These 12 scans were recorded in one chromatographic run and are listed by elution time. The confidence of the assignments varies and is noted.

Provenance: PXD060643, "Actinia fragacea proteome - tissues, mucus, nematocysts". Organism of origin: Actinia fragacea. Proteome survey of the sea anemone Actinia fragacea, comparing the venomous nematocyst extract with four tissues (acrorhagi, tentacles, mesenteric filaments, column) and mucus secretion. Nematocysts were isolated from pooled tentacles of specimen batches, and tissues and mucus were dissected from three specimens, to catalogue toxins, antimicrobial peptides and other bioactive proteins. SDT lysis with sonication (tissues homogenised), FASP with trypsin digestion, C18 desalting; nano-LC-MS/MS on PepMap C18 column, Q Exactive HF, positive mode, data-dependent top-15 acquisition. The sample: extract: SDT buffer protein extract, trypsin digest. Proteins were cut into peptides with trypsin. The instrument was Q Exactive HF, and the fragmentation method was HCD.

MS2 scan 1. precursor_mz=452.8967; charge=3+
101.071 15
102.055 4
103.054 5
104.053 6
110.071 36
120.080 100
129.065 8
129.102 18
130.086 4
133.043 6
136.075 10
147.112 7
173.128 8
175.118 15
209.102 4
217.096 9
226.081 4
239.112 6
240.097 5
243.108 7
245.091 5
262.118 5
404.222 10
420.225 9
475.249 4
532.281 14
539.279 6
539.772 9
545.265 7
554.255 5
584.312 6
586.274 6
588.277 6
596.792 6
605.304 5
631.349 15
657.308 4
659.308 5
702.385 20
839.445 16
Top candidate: FNQQHAVQTQR
Confidence in the match: 99%
Calculated monoisotopic mass: 1355.6694 Da | Mass error: -0.9 ppm | Intensity explained: 68% | Bonds covered: 8 of 10 | From protein: Synaptonemal complex protein 3-like (LOC116291049, A0A6P8HN01) | Residues: 171-181
Peak identities:
101.071 15 imm Q
102.055 4 ?
103.054 5 ?
104.053 6 ?
110.071 36 imm H
120.080 100 imm F
129.065 8 ?
129.102 18 ?
130.086 4 ?
133.043 6 ?
136.075 10 ?
147.112 7 ?
173.128 8 ?
175.118 15 y1
209.102 4 internal HA
217.096 9 ?
226.081 4 ?
239.112 6 ?
240.097 5 ?
243.108 7 internal NQ
245.091 5 b2-NH3
262.118 5 b2
404.222 10 y3
420.225 9 y7^2
475.249 4 y8-H2O^2
532.281 14 y4
539.279 6 y9-H2O^2
539.772 9 y9-NH3^2
545.265 7 ?
554.255 5 ?
584.312 6 ?
586.274 6 ?
588.277 6 ?
596.792 6 y10-NH3^2
605.304 5 y10^2
631.349 15 y5
657.308 4 ?
659.308 5 ?
702.385 20 y6
839.445 16 y7

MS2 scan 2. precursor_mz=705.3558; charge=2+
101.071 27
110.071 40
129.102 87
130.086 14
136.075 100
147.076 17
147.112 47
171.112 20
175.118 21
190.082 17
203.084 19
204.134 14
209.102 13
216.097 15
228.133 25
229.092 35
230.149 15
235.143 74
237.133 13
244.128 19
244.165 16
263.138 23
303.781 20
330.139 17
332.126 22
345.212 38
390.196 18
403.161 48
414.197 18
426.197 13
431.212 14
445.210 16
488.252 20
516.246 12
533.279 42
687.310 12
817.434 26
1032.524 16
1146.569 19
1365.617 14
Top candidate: YVNSQIGSAVNEK via the M+1 peak
Confidence in the match: 85%
Other possibilities: none of these, probability 15%
Calculated monoisotopic mass: 1407.6994 Da | Intensity explained: 48% | Bonds covered: 5 of 12 | From protein: Fibrocystin-L-like (LOC116298662, A0A6P8I6T6) | Residues: 99-111
Peak identities:
101.071 27 imm Q
110.071 40 ?
129.102 87 y1-H2O
130.086 14 y1-NH3
136.075 100 imm Y
147.076 17 ?
147.112 47 y1
171.112 20 ?
175.118 21 ?
190.082 17 ?
203.084 19 ?
204.134 14 ?
209.102 13 ?
216.097 15 internal GSA
228.133 25 ?
229.092 35 ?
230.149 15 ?
235.143 74 a2
237.133 13 ?
244.128 19 ?
244.165 16 ?
263.138 23 b2
303.781 20 ?
330.139 17 internal NSQ
332.126 22 ?
345.212 38 ?
390.196 18 y3
403.161 48 ?
414.197 18 internal AVNE
426.197 13 ?
431.212 14 ?
445.210 16 ?
488.252 20 ?
516.246 12 ?
533.279 42 ?
687.310 12 ?
817.434 26 y8
1032.524 16 y10
1146.569 19 y11
1365.617 14 ?

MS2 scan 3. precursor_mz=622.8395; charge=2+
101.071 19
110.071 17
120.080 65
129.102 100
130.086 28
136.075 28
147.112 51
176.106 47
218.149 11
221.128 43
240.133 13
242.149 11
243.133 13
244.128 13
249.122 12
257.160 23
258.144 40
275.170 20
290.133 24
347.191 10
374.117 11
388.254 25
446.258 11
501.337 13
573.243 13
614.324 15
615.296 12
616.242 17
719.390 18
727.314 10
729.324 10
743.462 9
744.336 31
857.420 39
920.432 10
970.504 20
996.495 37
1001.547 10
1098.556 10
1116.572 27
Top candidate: [Carbamyl]-SLELEEILQK
Confidence in the match: 85%
Other possibilities: none of these, probability 15%
Calculated monoisotopic mass: 1243.6660 Da | Mass error: -1.2 ppm | Intensity explained: 50% | Bonds covered: 6 of 9 | From protein: Phospholipase A-2-activating protein-like (LOC116308156, A0A6P8J418) | Residues: 785-794
Peak identities:
101.071 19 imm Q
110.071 17 ?
120.080 65 ?
129.102 100 y1-H2O
130.086 28 y1-NH3
136.075 28 ?
147.112 51 y1
176.106 47 ?
218.149 11 ?
221.128 43 ?
240.133 13 ?
242.149 11 ?
243.133 13 ?
244.128 13 b2
249.122 12 ?
257.160 23 y2-H2O
258.144 40 y2-NH3
275.170 20 y2
290.133 24 ?
347.191 10 ?
374.117 11 ?
388.254 25 y3
446.258 11 ?
501.337 13 y4
573.243 13 ?
614.324 15 parent-NH3^2
615.296 12 b5
616.242 17 ?
719.390 18 ?
727.314 10 ?
729.324 10 ?
743.462 9 ?
744.336 31 b6
857.420 39 b7
920.432 10 ?
970.504 20 b8
996.495 37 ?
1001.547 10 y8
1098.556 10 b9
1116.572 27 ?

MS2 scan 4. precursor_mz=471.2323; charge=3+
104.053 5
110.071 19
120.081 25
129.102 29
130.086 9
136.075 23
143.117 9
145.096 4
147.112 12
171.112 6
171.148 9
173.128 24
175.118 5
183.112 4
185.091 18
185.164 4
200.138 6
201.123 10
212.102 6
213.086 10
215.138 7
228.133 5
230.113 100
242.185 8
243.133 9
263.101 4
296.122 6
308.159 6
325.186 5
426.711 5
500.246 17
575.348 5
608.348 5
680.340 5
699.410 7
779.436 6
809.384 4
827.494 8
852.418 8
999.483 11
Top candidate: DPTVFDEHPNLK
Confidence in the match: 90%
Calculated monoisotopic mass: 1410.6779 Da | Mass error: -2.0 ppm | Intensity explained: 40% | Bonds covered: 5 of 11 | From protein: glutathione transferase (LOC116306842, A0A6P8IZ88) | Residues: 173-184
Peak identities:
104.053 5 ?
110.071 19 imm H
120.081 25 imm F
129.102 29 y1-H2O
130.086 9 y1-NH3
136.075 23 ?
143.117 9 ?
145.096 4 ?
147.112 12 y1
171.112 6 ?
171.148 9 ?
173.128 24 ?
175.118 5 ?
183.112 4 ?
185.091 18 a2
185.164 4 ?
200.138 6 ?
201.123 10 ?
212.102 6 ?
213.086 10 b2
215.138 7 ?
228.133 5 ?
230.113 100 ?
242.185 8 y2-H2O
243.133 9 ?
263.101 4 ?
296.122 6 b3-H2O
308.159 6 ?
325.186 5 internal PNL
426.711 5 y7^2
500.246 17 y8^2
575.348 5 ?
608.348 5 y5
680.340 5 ?
699.410 7 ?
779.436 6 ?
809.384 4 ?
827.494 8 ?
852.418 8 y7
999.483 11 y8

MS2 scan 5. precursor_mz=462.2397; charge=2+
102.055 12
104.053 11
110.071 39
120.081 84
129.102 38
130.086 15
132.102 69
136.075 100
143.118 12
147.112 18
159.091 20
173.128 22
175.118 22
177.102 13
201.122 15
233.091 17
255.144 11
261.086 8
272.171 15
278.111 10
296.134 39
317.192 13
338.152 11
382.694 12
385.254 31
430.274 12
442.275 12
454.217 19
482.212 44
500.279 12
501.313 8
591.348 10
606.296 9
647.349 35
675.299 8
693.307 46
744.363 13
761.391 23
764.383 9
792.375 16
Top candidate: TGHWPGGVL
Confidence in the match: 98%
Calculated monoisotopic mass: 922.4661 Da | Mass error: -1.4 ppm | Intensity explained: 34% | Bonds covered: 4 of 8 | From protein: Metalloendopeptidase (LOC116298933, A0A6P8I607) | Residues: 62-70
Peak identities:
102.055 12 ?
104.053 11 ?
110.071 39 imm H
120.081 84 ?
129.102 38 ?
130.086 15 ?
132.102 69 y1
136.075 100 ?
143.118 12 ?
147.112 18 ?
159.091 20 imm W
173.128 22 ?
175.118 22 ?
177.102 13 ?
201.122 15 ?
233.091 17 ?
255.144 11 ?
261.086 8 ?
272.171 15 ?
278.111 10 ?
296.134 39 b3
317.192 13 ?
338.152 11 b7-H2O^2
382.694 12 ?
385.254 31 ?
430.274 12 ?
442.275 12 ?
454.217 19 a4
482.212 44 b4
500.279 12 ?
501.313 8 ?
591.348 10 ?
606.296 9 ?
647.349 35 ?
675.299 8 b7-H2O
693.307 46 b7
744.363 13 ?
761.391 23 ?
764.383 9 a8
792.375 16 b8

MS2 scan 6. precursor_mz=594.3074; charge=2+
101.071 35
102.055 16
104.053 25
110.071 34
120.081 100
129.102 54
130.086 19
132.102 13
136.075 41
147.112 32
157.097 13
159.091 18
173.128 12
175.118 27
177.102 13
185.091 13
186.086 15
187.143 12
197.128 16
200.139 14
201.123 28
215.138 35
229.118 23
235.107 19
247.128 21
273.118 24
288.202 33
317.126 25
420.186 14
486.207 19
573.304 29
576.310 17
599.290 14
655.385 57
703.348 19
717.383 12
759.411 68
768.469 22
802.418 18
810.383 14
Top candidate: SGQIVLWDNR
Confidence in the match: 50%
Other possibilities: none of these, probability 50%
Peak identities:
101.071 35 imm Q
102.055 16 ?
104.053 25 ?
110.071 34 ?
120.081 100 ?
129.102 54 ?
130.086 19 ?
132.102 13 ?
136.075 41 ?
147.112 32 ?
157.097 13 ?
159.091 18 imm W
173.128 12 ?
175.118 27 y1
177.102 13 ?
185.091 13 ?
186.086 15 ?
187.143 12 ?
197.128 16 ?
200.139 14 ?
201.123 28 ?
215.138 35 ?
229.118 23 ?
235.107 19 ?
247.128 21 ?
273.118 24 b3
288.202 33 ?
317.126 25 ?
420.186 14 ?
486.207 19 ?
573.304 29 ?
576.310 17 ?
599.290 14 ?
655.385 57 ?
703.348 19 y5
717.383 12 ?
759.411 68 ?
768.469 22 ?
802.418 18 y6
810.383 14 ?

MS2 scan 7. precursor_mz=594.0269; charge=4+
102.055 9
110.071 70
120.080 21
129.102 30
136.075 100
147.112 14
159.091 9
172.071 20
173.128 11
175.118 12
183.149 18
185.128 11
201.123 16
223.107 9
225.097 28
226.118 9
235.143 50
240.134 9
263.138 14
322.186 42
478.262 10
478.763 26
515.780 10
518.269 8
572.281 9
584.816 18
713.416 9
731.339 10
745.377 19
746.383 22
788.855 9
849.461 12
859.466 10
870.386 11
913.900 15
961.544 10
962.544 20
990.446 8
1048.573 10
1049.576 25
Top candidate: YVGNLSYDVEDKDLEDHFSK
Confidence in the match: 90%
Calculated monoisotopic mass: 2372.0808 Da | Mass error: -1.0 ppm | Intensity explained: 54% | Bonds covered: 8 of 19
Peak identities:
102.055 9 imm E
110.071 70 imm H
120.080 21 imm F
129.102 30 y1-H2O
136.075 100 imm Y
147.112 14 y1
159.091 9 ?
172.071 20 internal GN
173.128 11 internal LS-CO
175.118 12 ?
183.149 18 ?
185.128 11 ?
201.123 16 internal LS
223.107 9 ?
225.097 28 ?
226.118 9 ?
235.143 50 a2
240.134 9 ?
263.138 14 b2
322.186 42 ?
478.262 10 ?
478.763 26 ?
515.780 10 ?
518.269 8 y4
572.281 9 ?
584.816 18 ?
713.416 9 ?
731.339 10 y12^2
745.377 19 ?
746.383 22 ?
788.855 9 y13^2
849.461 12 ?
859.466 10 ?
870.386 11 y14^2
913.900 15 y15^2
961.544 10 ?
962.544 20 ?
990.446 8 y8
1048.573 10 ?
1049.576 25 ?

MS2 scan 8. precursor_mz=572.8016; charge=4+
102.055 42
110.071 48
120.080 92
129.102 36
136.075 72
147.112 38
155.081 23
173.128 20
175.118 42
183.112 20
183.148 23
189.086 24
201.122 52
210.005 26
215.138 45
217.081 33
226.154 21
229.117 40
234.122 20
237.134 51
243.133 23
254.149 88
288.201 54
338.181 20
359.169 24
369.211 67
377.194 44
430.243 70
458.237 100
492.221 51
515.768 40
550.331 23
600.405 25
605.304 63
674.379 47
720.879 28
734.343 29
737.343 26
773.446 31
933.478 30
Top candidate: VHTIVISVQHDPNIELDAMR via the M+1 peak
Confidence in the match: 90%
Calculated monoisotopic mass: 2286.1791 Da | Intensity explained: 27% | Bonds covered: 9 of 19 | From protein: S-adenosylmethionine synthase (LOC116303935, A0A6P8IT12) | Residues: 213-232
Peak identities:
102.055 42 imm E
110.071 48 imm H
120.080 92 ?
129.102 36 ?
136.075 72 ?
147.112 38 ?
155.081 23 ?
173.128 20 ?
175.118 42 y1
183.112 20 ?
183.148 23 ?
189.086 24 ?
201.122 52 ?
210.005 26 ?
215.138 45 ?
217.081 33 ?
226.154 21 ?
229.117 40 ?
234.122 20 ?
237.134 51 b2
243.133 23 ?
254.149 88 ?
288.201 54 ?
338.181 20 b3
359.169 24 ?
369.211 67 ?
377.194 44 y3
430.243 70 ?
458.237 100 ?
492.221 51 y4
515.768 40 ?
550.331 23 b5
600.405 25 ?
605.304 63 y5
674.379 47 ?
720.879 28 b13^2
734.343 29 y6
737.343 26 ?
773.446 31 ?
933.478 30 ?

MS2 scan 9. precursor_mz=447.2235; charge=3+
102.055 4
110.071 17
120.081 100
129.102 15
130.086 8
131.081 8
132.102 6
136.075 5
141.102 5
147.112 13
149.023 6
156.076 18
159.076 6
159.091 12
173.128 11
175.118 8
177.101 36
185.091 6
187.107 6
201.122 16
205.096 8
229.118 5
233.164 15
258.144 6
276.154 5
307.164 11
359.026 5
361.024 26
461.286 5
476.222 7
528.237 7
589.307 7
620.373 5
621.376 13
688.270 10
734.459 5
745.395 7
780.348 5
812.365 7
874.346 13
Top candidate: VDLSISHDGFLH
Confidence in the match: 30%
Other possibilities: M[Oxidation]DQFREKEIK, probability 5%; none of these, probability 65%
Peak identities, taking the likeliest candidate:
102.055 4 ?
110.071 17 imm H
120.081 100 imm F
129.102 15 ?
130.086 8 ?
131.081 8 ?
132.102 6 ?
136.075 5 ?
141.102 5 ?
147.112 13 ?
149.023 6 ?
156.076 18 y1
159.076 6 ?
159.091 12 ?
173.128 11 ?
175.118 8 ?
177.101 36 ?
185.091 6 ?
187.107 6 a2
201.122 16 ?
205.096 8 ?
229.118 5 ?
233.164 15 ?
258.144 6 ?
276.154 5 ?
307.164 11 ?
359.026 5 ?
361.024 26 ?
461.286 5 ?
476.222 7 ?
528.237 7 ?
589.307 7 ?
620.373 5 ?
621.376 13 ?
688.270 10 ?
734.459 5 ?
745.395 7 ?
780.348 5 ?
812.365 7 y7
874.346 13 ?

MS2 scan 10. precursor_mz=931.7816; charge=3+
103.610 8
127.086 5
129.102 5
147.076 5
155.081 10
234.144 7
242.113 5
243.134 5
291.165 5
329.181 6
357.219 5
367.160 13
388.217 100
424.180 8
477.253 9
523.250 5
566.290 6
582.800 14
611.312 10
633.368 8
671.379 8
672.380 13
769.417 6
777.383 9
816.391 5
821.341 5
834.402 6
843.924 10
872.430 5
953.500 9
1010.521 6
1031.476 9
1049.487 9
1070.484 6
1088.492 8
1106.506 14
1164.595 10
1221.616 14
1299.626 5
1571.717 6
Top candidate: GPSGPP[Oxidation]GSNGP[Oxidation]LGPPGDVGPGGPSGGPGLPGSK
Confidence in the match: 10%
Other possibilities: GPSGPP[Oxidation]GSNGP[Oxidation]LGPPGDVGPGGPSGGPGIPGSK, probability 10%; GPSGP[Oxidation]P[Oxidation]GSNGPLGPPGDVGPGGPSGGPGLPGSK, probability 10%; none of these, probability 70%
Peak identities, taking the likeliest candidate:
103.610 8 ?
127.086 5 a2
129.102 5 y1-H2O
147.076 5 ?
155.081 10 b2
234.144 7 y2
242.113 5 b3
243.134 5 ?
291.165 5 y3
329.181 6 ?
357.219 5 ?
367.160 13 internal PPGD
388.217 100 y4
424.180 8 ?
477.253 9 y11^2
523.250 5 internal PPGDVG
566.290 6 ?
582.800 14 y14^2
611.312 10 y15^2
633.368 8 ?
671.379 8 ?
672.380 13 ?
769.417 6 y9
777.383 9 ?
816.391 5 ?
821.341 5 ?
834.402 6 ?
843.924 10 y20^2
872.430 5 y21^2
953.500 9 y11
1010.521 6 y12
1031.476 9 ?
1049.487 9 ?
1070.484 6 ?
1088.492 8 ?
1106.506 14 ?
1164.595 10 y14
1221.616 14 y15
1299.626 5 ?
1571.717 6 ?

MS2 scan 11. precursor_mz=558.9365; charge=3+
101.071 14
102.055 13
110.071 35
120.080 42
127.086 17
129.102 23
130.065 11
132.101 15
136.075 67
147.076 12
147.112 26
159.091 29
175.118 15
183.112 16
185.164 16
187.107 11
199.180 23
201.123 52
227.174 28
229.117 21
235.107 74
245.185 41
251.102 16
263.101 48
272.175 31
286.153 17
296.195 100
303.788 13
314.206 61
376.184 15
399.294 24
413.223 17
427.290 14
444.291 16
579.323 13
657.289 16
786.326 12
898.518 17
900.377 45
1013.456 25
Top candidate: DFLVWINEEDHTR via the M+1 peak
Confidence in the match: 99%
Calculated monoisotopic mass: 1672.7845 Da | Intensity explained: 35% | Bonds covered: 8 of 12 | From protein: creatine kinase (LOC116295265, A0A6P8I1Y8) | Residues: 622-634
Peak identities:
101.071 14 ?
102.055 13 imm E
110.071 35 imm H
120.080 42 imm F
127.086 17 ?
129.102 23 ?
130.065 11 ?
132.101 15 ?
136.075 67 ?
147.076 12 ?
147.112 26 ?
159.091 29 imm W
175.118 15 y1
183.112 16 ?
185.164 16 ?
187.107 11 ?
199.180 23 ?
201.123 52 ?
227.174 28 ?
229.117 21 ?
235.107 74 a2
245.185 41 ?
251.102 16 ?
263.101 48 b2
272.175 31 ?
286.153 17 ?
296.195 100 ?
303.788 13 ?
314.206 61 ?
376.184 15 b3
399.294 24 ?
413.223 17 y3
427.290 14 ?
444.291 16 ?
579.323 13 ?
657.289 16 y5
786.326 12 y6
898.518 17 ?
900.377 45 y7
1013.456 25 y8

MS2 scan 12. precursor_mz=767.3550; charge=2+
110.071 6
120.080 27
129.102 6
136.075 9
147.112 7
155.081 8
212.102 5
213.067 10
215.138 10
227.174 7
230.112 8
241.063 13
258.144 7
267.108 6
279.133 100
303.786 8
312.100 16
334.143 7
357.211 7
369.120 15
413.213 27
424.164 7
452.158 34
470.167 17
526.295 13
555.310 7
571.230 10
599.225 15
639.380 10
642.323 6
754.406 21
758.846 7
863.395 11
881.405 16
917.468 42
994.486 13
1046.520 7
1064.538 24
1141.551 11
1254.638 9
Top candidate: C[Pyro-carbamidomethyl]PAGTFYDLLHEK
Confidence in the match: 75%
Other possibilities: none of these, probability 25%
Peak identities:
110.071 6 imm H
120.080 27 imm F
129.102 6 y1-H2O
136.075 9 imm Y
147.112 7 y1
155.081 8 ?
212.102 5 internal AGT-H2O
213.067 10 a2
215.138 10 ?
227.174 7 internal LL
230.112 8 internal AGT
241.063 13 b2
258.144 7 y2-H2O
267.108 6 internal HE
279.133 100 ?
303.786 8 ?
312.100 16 b3
334.143 7 ?
357.211 7 ?
369.120 15 b4
413.213 27 y3
424.164 7 ?
452.158 34 b5-H2O
470.167 17 b5
526.295 13 y4
555.310 7 ?
571.230 10 ?
599.225 15 b6-H2O
639.380 10 y5
642.323 6 ?
754.406 21 y6
758.846 7 parent-NH3^2
863.395 11 ?
881.405 16 ?
917.468 42 y7
994.486 13 ?
1046.520 7 y8-H2O
1064.538 24 y8
1141.551 11 ?
1254.638 9 ?